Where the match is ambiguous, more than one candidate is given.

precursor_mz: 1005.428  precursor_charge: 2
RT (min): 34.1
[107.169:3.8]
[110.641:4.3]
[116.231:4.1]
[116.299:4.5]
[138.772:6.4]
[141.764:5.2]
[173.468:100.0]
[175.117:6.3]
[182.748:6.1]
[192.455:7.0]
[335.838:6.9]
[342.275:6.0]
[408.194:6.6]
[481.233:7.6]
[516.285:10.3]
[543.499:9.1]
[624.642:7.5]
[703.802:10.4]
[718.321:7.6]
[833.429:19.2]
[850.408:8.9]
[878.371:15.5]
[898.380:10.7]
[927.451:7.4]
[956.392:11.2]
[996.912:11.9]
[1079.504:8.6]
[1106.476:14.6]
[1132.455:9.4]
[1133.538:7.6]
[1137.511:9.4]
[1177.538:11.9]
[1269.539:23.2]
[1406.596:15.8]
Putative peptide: VDC[Carbamidomethyl]TQHYEVC[Carbamidomethyl]SDNQVR (90%)
Share of listed intensity explained: 29% | Backbone bonds with an ion: 6 of 15 | Source protein: protein disulfide-isomerase (ROHU_017679, A0A498NBH4) | Residues: 208-223 | Measured neutral mass: 2008.841 Da | Order not shown by the fragments: V1-Q5, E8-V9, C10-D12, N13-V15
Fragment assignments:
[107.169:3.8] = n/a
[110.641:4.3] = n/a
[116.231:4.1] = n/a
[116.299:4.5] = n/a
[138.772:6.4] = n/a
[141.764:5.2] = n/a
[173.468:100.0] = n/a
[175.117:6.3] = y1
[182.748:6.1] = n/a
[192.455:7.0] = n/a
[335.838:6.9] = n/a
[342.275:6.0] = n/a
[408.194:6.6] = n/a
[481.233:7.6] = n/a
[516.285:10.3] = y4
[543.499:9.1] = n/a
[624.642:7.5] = n/a
[703.802:10.4] = y11²⁺
[718.321:7.6] = n/a
[833.429:19.2] = n/a
[850.408:8.9] = n/a
[878.371:15.5] = y7
[898.380:10.7] = n/a
[927.451:7.4] = n/a
[956.392:11.2] = n/a
[996.912:11.9] = parent-NH3²⁺
[1079.504:8.6] = n/a
[1106.476:14.6] = y9
[1132.455:9.4] = b9
[1133.538:7.6] = n/a
[1137.511:9.4] = n/a
[1177.538:11.9] = n/a
[1269.539:23.2] = y10
[1406.596:15.8] = y11

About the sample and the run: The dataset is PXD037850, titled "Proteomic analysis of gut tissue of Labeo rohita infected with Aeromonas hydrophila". Sampled organism(s): Labeo rohita. The peptides result from digestion with trypsin. Mass spectrometer: Orbitrap Fusion. Fragmentation method: HCD.